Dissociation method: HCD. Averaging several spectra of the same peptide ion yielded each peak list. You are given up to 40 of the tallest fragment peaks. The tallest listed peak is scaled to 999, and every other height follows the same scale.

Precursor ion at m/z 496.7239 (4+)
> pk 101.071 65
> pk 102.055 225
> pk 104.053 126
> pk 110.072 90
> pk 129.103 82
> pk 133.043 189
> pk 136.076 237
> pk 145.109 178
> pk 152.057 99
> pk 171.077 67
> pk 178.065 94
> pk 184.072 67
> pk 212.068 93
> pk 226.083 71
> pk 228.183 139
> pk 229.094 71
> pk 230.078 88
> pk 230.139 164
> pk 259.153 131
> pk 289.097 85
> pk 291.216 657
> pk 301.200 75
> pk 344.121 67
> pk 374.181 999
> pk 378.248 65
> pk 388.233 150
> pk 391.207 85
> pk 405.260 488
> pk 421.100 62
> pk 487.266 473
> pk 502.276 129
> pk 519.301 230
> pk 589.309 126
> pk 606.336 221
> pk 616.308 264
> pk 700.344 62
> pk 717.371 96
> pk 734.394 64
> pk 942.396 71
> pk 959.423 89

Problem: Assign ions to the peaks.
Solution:
y1 +K(+144.10)	291.216
y2 +N	405.260
y3 +N	519.301
y4 +S	606.336
y5 +Q	734.394
b1 +(+144.10)-N	259.153
b2 +D	374.181
b3 +I	487.266
b4 +E	616.308
b7 +NND	959.423
y2-NH3	388.233
y3-NH3	502.276
y4-NH3	589.309
y5-NH3	717.371
b7-NH3	942.396
internal-NN	229.094
internal-ND	230.078
internal-C(+57.02)Q	289.097
internal-NND	344.121
imm Q	101.071
imm E	102.055
imm M	104.053
imm C(cam)	133.043
tag ion	145.109

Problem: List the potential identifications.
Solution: (+144.10)-NDIENNDMC(+57.02)QSNNK(+144.10) (prob. 0.99)

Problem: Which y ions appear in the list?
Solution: y1, y2, y3, y4 and y5.

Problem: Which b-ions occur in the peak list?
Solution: b1, b2, b3, b4 and b7.

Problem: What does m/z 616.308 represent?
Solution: The ion at m/z 616.308 is b4, corresponding to the first 4 residues (NDIE), charge 1+.